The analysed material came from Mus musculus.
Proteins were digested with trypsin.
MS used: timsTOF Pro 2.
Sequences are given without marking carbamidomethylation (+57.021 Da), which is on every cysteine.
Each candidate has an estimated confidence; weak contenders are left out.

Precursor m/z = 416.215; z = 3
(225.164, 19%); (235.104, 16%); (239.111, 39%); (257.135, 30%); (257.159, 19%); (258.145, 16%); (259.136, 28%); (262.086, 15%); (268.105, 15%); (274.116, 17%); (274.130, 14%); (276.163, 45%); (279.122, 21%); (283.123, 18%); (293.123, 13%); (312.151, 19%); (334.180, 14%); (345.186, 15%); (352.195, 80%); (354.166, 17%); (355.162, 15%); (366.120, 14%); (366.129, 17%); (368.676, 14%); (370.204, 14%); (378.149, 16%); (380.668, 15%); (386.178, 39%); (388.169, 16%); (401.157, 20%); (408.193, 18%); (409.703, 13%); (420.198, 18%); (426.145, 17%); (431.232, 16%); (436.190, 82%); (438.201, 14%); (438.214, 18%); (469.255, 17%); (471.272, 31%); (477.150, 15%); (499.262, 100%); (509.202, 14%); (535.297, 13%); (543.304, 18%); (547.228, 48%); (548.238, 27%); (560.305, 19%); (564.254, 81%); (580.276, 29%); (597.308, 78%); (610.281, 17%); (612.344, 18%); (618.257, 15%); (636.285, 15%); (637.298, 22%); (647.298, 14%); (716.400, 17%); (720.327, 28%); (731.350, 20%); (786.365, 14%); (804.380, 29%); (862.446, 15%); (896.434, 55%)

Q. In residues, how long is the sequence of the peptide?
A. A total of 10 residues.

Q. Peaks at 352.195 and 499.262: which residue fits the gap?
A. They sit 147.067 apart, and that matches phenylalanine (F) (residue mass 147.068).

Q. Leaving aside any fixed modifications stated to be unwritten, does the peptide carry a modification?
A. No modifications to list.

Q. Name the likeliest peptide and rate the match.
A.
- LTHFLAQCTR - 99%

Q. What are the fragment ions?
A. 259.136 -> y2-17 | 274.116 -> y4-17^2 | 276.163 -> y2 | 334.180 -> b3-18 | 352.195 -> b3 | 386.178 -> THF internal | 436.190 -> y3 | 499.262 -> b4 | 547.228 -> y4-17 | 564.254 -> y4 | 612.344 -> b5 | 618.257 -> y5-17 | 731.350 -> y6-17